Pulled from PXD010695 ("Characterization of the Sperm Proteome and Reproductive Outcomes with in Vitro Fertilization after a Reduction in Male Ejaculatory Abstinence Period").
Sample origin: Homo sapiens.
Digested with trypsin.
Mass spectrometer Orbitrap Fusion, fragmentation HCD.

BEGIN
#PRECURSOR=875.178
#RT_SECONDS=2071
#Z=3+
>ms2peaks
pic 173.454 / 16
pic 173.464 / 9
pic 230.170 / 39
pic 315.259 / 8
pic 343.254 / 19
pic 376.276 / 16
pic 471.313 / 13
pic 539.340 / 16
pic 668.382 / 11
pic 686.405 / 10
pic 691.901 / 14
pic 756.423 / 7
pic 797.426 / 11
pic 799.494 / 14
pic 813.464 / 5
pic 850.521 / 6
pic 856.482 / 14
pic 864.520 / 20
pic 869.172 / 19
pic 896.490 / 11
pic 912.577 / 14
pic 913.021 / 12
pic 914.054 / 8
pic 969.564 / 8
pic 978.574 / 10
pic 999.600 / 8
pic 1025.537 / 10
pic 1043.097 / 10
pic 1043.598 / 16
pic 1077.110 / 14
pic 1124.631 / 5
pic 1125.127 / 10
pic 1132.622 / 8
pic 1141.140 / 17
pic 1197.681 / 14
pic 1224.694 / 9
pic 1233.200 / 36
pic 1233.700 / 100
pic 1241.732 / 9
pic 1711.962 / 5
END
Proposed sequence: (+229.16)-LQSQLLSLEK(+229.16)EVEEYK(+229.16)
Probability correct: 70%
Next best: (+229.16)-LQSQLLSIEK(+229.16)EVEEYK(+229.16) (30%)
The sequence fits with Ile and with Leu.
Fragment assignments, assuming the first: intact tag (230.170), a(1) (315.259), b(1) (343.254), y(1) (376.276), b(2) (471.313), y(2) (539.340), y(3) (668.382), b(4) (686.405), y(7)²⁺ (691.901), y(8)²⁺ (756.423), y(4) (797.426), b(5) (799.494), y(10)²⁺ (856.482), b(11)²⁺ (864.520), precursor-H2O³⁺ (869.172), y(5) (896.490), b(6) (912.577), y(11)²⁺ (913.021), b(12)²⁺ (914.054), y(12)²⁺ (969.564), b(13)²⁺ (978.574), b(7) (999.600), y(6) (1025.537), b(14)²⁺ (1043.097), b(14)²⁺ iso1 (1043.598), y(14)²⁺ (1077.110), b(15)²⁺ (1124.631), b(15)²⁺ iso1 (1125.127), y(15)-NH3²⁺ (1132.622), y(15)²⁺ (1141.140), b(9)-NH3 (1224.694), b(9) (1241.732), y(10) (1711.962)